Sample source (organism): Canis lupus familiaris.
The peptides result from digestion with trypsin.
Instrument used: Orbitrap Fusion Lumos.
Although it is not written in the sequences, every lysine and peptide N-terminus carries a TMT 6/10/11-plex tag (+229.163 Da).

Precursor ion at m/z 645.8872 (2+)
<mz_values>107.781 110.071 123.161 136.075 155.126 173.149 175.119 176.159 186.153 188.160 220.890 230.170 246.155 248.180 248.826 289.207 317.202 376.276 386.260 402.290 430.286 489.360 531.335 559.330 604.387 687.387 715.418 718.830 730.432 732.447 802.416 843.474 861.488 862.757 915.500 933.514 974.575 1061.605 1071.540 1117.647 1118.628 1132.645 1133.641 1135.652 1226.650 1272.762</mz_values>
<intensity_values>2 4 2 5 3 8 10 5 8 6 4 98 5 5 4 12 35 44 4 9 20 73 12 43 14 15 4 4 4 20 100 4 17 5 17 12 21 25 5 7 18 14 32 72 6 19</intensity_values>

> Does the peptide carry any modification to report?
No, none to report.

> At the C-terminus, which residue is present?
The residue is lysine (K).

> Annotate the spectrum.
y1 +K = 376.276 | y2 +L = 489.360 | y3 +D = 604.387 | y4 +Q = 732.447 | y5 +E = 861.488 | y6 +L = 974.575 | b1 +S = 317.202 | b2 +L = 430.286 | b3 +E = 559.330 | b4 +Q = 687.387 | b5 +D = 802.416 | b6 +L = 915.500 | y4-17 = 715.418 | y5-18 = 843.474 | a1 = 289.207 | a2 = 402.290 | a3 = 531.335 | cleaved tag = 230.170

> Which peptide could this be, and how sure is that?
SLEQDLK
P(correct): 99%
Not ruled out: none

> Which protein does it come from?
Microtubule crosslinking factor 1 (MTCL1, A0A8P0NUU5), residues 425 to 431; number of other genes with the same peptide: 16.

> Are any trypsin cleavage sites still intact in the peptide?
None present.

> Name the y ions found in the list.
y1, y2, y3, y4, y5 and y6.